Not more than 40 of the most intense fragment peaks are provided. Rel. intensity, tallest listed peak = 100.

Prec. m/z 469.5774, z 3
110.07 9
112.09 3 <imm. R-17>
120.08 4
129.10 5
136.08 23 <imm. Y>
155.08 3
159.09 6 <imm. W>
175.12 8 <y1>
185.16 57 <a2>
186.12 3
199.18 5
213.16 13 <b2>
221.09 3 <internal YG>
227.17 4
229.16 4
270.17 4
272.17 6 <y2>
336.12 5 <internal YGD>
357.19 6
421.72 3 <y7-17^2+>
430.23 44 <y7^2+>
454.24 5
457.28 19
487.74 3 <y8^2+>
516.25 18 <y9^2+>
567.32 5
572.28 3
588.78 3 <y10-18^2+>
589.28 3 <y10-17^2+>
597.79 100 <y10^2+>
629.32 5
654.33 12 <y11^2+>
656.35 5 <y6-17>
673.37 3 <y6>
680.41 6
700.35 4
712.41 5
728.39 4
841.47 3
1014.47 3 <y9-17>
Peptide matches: {"VIYGDWGSTRPR": "99%"}
Calculated monoisotopic mass: 1405.7102 Da
Precursor error: +0.1 ppm
Bonds covered: 8 of 11
Species: Paracoccus denitrificans
Measured neutral mass: 1405.710 Da
Residues whose order the peaks leave open: G7-R10

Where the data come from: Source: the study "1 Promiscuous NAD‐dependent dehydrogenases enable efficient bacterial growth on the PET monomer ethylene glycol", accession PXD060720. Origin (species): Paracoccus denitrificans SD1. The sample: material: cells. The peptides come from proteins digested with trypsin. Precursors were fragmented using HCD; instrument: Orbitrap Exploris 480.